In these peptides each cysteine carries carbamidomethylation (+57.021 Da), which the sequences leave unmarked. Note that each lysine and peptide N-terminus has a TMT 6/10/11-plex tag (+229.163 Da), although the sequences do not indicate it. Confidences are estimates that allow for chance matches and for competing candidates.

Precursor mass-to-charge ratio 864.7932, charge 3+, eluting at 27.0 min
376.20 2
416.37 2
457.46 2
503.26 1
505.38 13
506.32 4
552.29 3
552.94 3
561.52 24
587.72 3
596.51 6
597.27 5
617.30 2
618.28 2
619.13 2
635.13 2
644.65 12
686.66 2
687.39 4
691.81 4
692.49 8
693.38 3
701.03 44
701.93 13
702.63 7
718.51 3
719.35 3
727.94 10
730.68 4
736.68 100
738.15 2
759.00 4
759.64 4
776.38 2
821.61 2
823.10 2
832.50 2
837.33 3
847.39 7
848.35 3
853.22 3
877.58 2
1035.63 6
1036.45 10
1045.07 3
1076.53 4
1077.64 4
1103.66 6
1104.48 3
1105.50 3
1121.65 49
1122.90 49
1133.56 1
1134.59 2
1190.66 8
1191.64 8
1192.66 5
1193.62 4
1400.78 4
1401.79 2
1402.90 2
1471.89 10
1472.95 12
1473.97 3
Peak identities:
* 505.38 = y(2)
* 877.58 = y(6)
* 1121.65 = y(8)
* 561.52 = y(8)++
* 730.68 = y(12)++
* 759.00 = y(13)++
* 416.37 = b(2)
* 718.51 = b(5)
* 847.39 = b(6)
* 1076.53 = b(8)
* 1190.66 = b(10)
* 1400.78 = b(12)
* 701.03 = b(12)++
* 1471.89 = b(13)
* 736.68 = b(13)++
* 1103.66 = y(8)-H2O
* 1035.63 = b(19)-H2O++
* 644.65 = b(11)++ or y(10)-H2O++
* 1036.45 = y(18)-H2O++ or b(19)-NH3++
* 506.32 = y(2) M+1
* 848.35 = b(6) M+1
* 1104.48 = y(8)-H2O M+1
* 1401.79 = b(12) M+1
Possible peptides:
#1 SVSSQETQGGPLAPM[Oxidation]TGTIEK (firm, 98%)
Formula: C104[13C]8H188N26[15N]2O39S
Monoisotopic mass: 2591.3518 Da
Intensity explained: 61%
Cleavages seen: 10 of 20
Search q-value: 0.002
Source protein: Methylcrotonoyl-CoA carboxylase subunit alpha, mitochondrial (MCCC1, Q96RQ3)
Protein positions: 639-659
Species: Homo sapiens
Cleavage: one end was not made by the enzyme

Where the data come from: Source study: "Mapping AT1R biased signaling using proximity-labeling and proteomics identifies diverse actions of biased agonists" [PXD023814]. The specimen is from Homo sapiens. Digestion enzyme: trypsin. Fragmented using CID. Fragments were measured at unit resolution, so match them within 0.5 m/z.